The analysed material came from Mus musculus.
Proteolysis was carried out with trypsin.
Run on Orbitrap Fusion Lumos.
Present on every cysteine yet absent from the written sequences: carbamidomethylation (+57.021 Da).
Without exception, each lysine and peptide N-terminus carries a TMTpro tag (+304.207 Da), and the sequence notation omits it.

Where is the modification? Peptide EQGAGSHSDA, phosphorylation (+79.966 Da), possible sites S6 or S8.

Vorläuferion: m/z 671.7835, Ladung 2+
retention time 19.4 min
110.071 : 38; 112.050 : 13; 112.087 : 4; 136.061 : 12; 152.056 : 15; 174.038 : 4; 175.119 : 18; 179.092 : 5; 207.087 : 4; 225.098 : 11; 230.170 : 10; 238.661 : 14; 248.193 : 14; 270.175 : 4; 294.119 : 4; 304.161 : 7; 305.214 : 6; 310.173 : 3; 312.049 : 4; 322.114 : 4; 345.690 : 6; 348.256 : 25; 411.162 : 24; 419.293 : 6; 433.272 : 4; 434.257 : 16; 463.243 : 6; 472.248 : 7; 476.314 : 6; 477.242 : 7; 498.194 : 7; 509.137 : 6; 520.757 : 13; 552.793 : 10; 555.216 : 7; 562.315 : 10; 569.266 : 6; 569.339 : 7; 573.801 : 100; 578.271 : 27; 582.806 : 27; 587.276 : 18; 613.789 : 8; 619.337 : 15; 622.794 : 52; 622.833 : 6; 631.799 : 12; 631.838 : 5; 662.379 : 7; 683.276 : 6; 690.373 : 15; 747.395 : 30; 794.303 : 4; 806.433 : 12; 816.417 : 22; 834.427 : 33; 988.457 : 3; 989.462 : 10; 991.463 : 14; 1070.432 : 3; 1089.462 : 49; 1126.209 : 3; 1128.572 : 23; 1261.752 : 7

y4+ at 509.137 and b6+ at 834.427 can be explained by S8 but not by S6. The position is S8, as in EQGAGSHS[Phospho]DA.

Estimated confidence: good
Peak identities: H immonium = 110.07, cleaved tag = 305.21, y4-H3PO4+ = 411.16, b1+ = 434.26, b7-H2O++ = 477.24, y5-H3PO4+ = 498.19, y4+ = 509.14, b8-H3PO4++ = 520.76, y6-H3PO4+ = 555.22, b2+ = 562.32, b9-H3PO4++ = 578.27, b3+ = 619.34, precursor-H3PO4++ = 622.79, a4+ = 662.38, y8-H3PO4+ = 683.28, b4+ = 690.37, b5+ = 747.40, a6+ = 806.43, b6-H2O+ = 816.42, b6+ = 834.43